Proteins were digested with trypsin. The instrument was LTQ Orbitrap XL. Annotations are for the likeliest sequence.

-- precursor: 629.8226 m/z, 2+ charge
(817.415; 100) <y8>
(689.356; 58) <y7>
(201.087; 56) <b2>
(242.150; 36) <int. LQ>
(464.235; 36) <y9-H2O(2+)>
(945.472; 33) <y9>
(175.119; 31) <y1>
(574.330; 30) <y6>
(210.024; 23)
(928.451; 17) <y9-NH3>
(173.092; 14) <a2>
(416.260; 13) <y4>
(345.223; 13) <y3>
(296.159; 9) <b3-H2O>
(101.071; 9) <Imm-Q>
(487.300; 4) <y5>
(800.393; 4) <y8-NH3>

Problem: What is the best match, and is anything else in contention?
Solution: EALQQDSAAAVR, 99%

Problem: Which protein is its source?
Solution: phosphoenolpyruvate--protein phosphotransferase (fruB, Q88PQ5), residues 933 to 944.